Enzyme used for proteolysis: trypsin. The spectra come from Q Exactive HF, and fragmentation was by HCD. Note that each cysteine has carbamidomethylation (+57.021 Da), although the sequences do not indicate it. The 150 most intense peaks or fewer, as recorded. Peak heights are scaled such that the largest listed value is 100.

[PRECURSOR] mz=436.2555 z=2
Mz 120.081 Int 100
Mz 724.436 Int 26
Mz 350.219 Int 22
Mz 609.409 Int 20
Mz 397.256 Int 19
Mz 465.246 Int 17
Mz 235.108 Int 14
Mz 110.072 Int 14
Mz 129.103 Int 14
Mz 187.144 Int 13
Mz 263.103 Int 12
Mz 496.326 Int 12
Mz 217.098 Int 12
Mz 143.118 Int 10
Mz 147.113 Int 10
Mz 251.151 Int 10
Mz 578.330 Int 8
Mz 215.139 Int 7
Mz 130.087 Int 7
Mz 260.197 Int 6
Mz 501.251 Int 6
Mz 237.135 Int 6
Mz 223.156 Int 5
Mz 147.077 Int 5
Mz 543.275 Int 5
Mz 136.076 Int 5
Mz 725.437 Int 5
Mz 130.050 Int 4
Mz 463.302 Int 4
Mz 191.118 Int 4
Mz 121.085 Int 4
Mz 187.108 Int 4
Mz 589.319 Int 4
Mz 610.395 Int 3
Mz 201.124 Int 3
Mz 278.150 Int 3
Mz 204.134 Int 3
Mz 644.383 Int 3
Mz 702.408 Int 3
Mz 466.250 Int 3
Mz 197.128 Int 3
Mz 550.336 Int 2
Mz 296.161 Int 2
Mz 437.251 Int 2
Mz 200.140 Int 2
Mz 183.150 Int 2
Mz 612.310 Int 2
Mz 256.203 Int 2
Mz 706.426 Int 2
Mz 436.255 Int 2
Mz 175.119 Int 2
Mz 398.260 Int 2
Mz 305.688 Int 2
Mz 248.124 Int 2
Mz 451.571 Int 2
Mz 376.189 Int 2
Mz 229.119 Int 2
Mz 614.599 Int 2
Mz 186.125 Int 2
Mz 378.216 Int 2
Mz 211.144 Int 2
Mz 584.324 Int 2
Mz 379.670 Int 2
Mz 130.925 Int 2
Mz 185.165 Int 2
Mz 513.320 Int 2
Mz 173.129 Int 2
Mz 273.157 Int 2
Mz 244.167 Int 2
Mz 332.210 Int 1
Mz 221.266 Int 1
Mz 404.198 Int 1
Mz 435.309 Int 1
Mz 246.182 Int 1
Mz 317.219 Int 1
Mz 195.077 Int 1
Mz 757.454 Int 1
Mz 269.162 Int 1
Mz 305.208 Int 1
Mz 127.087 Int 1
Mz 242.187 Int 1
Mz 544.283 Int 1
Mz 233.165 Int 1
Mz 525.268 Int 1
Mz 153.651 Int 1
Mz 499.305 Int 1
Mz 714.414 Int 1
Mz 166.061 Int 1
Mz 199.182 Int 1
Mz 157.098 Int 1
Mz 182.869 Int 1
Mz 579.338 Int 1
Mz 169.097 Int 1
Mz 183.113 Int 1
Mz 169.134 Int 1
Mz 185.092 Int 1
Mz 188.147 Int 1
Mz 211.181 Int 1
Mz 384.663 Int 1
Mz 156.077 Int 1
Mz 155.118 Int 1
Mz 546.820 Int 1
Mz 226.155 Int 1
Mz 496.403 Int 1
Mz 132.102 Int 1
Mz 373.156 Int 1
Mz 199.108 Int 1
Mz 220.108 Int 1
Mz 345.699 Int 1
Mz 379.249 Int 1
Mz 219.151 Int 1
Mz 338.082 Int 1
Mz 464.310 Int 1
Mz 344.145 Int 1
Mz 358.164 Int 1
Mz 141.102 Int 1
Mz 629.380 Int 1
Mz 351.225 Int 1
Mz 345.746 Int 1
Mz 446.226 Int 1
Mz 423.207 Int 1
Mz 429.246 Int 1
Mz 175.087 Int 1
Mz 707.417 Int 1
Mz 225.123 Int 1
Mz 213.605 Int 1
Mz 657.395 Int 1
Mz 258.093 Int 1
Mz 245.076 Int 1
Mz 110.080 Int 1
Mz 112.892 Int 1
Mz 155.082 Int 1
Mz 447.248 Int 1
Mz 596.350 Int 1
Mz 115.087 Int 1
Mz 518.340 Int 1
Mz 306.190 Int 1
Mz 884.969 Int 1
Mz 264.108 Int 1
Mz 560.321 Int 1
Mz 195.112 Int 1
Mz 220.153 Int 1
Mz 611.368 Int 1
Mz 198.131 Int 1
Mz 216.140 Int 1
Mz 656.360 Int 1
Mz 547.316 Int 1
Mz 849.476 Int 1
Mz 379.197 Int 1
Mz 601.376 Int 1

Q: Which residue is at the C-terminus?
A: Lysine, written K.

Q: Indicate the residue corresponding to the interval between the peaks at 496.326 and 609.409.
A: The separation is 113.083, consistent with leucine or isoleucine (L/I) at residue mass 113.084.

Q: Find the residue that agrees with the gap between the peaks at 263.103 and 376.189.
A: The difference is 113.086, which corresponds to leucine or isoleucine (L/I), residue mass 113.084.

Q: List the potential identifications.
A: FDLVHIK (prob. 99%)

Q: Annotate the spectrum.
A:
110.07,H immonium
120.08,F immonium
121.09,F immonium iso1
129.10,y1-18
130.09,y1-17
147.11,y1
201.12,internal DL-28
223.16,internal HI-28
229.12,internal DL
235.11,a2
237.14,internal VH
242.19,y2-18
251.15,internal HI
260.20,y2
263.10,b2
264.11,b2 iso1
305.21,y5^2
350.22,internal LVH
351.23,internal LVH iso1
376.19,b3
397.26,y3
398.26,y3 iso1
436.26,precursor^2
463.30,internal LVHI
464.31,internal LVHI iso1
465.25,internal DLVH
466.25,internal DLVH iso1
496.33,y4
584.32,a5
609.41,y5
612.31,b5
706.43,y6-18
724.44,y6
725.44,y6 iso1

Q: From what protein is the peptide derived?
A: Small ribosomal subunit protein eS4B (RPS4B, P0CX36), residues 205 to 211.

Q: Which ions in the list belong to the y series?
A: y1, y2, y3, y4, y5 and y6.